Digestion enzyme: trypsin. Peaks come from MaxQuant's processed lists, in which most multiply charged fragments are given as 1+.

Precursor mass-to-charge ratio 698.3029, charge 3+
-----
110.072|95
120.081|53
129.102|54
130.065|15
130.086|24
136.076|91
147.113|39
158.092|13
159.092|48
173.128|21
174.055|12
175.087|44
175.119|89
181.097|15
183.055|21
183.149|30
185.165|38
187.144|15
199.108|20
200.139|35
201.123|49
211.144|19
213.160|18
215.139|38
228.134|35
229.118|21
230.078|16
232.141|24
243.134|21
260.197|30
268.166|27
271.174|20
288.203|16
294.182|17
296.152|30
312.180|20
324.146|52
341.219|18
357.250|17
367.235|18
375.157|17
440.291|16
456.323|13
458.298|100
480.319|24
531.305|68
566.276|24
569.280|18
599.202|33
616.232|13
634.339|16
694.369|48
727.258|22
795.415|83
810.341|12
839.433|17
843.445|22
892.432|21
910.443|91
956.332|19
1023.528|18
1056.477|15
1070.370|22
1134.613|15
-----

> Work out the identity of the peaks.
110.072 immonium H, 136.076 immonium Y, 158.092 y1-NH3, 159.092 immonium W, 175.119 y1, 200.139 internal-NL-CO, 201.123 internal-LD-CO, 228.134 internal-NL, 229.118 internal-LD, 230.078 internal-ND, 271.174 y2-NH3, 288.203 y2, 296.152 a2, 324.146 b2, 531.305 y4, 599.202 b4, 694.369 y5, 727.258 b5, 795.415 y6, 892.432 y7-H2O, 910.443 y7, 956.332 b7, 1023.528 y8, 1070.370 b8

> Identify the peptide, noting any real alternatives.
HWC(cam)DQNDNLDTYGWLR
Certainty: near certain, 99%

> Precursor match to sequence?
The expected m/z is 698.3025, making the error +0.5 ppm.

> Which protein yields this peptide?
Mannosyl-oligosaccharide glucosidase (LOC118278608, A0A9R0E5N3, Spodoptera frugiperda), residues 125 to 140.